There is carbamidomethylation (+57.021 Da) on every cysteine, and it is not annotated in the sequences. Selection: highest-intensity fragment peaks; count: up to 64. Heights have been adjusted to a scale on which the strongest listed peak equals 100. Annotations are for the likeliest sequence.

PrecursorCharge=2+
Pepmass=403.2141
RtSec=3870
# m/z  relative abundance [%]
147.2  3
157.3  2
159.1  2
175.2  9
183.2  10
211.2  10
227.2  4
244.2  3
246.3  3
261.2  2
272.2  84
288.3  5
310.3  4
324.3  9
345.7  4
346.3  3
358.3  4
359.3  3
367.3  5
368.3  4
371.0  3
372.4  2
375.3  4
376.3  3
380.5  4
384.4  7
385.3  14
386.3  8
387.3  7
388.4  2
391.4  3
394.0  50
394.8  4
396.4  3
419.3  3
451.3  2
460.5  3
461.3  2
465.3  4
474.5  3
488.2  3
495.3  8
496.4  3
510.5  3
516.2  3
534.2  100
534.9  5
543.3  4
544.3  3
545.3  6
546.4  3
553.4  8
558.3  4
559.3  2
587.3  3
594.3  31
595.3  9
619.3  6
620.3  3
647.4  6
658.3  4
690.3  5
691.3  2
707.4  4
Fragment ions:
175.2	y1+ +R
534.2	y4+ +FDP
647.4	y5+ +I
324.3	y5++
159.1	b2+ +TG
419.3	b4+ +IF
244.2	a3+
272.2	y2+ or b3+
394.0	prec-H2O++
Sequence: TGIFDPR
Conf.: very likely
PTMs: none
Molecular formula: C36H56N10O11
Calculated monoisotopic mass: 804.4130 Da
Error: +0.8 ppm
Bonds covered: 4 of 6
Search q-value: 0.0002
Residues whose order the peaks leave open: T1-G2, D5-P6

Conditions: Origin (species): Magallana gigas. The sample: material: gill mitochondria; extract: phosphoprotein-enriched mitochondrial proteins. The digestion used trypsin. Fragmentation used: CID. Fragment m/z values are accurate only to about 0.5.